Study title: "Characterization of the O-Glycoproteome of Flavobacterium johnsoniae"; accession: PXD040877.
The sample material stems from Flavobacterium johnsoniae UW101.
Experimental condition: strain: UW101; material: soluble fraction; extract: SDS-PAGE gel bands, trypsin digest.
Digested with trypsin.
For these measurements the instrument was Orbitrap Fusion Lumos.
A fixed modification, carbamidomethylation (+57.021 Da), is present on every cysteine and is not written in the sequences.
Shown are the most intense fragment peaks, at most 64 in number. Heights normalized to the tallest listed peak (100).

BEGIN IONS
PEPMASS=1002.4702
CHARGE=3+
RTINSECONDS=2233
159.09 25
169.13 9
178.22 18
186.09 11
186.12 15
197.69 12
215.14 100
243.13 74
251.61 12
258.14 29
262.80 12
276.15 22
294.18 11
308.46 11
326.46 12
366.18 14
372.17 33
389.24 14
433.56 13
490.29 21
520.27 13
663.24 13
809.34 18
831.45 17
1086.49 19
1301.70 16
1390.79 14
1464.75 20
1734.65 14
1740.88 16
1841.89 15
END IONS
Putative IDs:
#1 IEEANGSWNYTFEYDKNLNNITIEK | strong, 90%
Mods: none
Molecular formula: C134H197N33O46
Theoretical neutral mass: 3004.4090 Da
Error: -6.7 ppm
Explained intensity: 62%
Bond coverage: 9 of 24
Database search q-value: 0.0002
Protein: Riboflavin synthase (Fjoh_0650, A5FM93)
Protein's organism: Flavobacterium johnsoniae
Neutral mass: 3004.389 Da
What each peak is:
| m/z | ion |
|---|---|
| 276.15 | y2 |
| 389.24 | y3 |
| 490.29 | y4 |
| 831.45 | y7 |
| 1301.70 | y11 |
| 1464.75 | y12 |
| 1740.88 | y14 |
| 243.13 | b2 |
| 372.17 | b3 |
| 258.14 | y2-H2O |
| 215.14 | a2 |
| 186.09 | AN internal |
| 159.09 | imm W |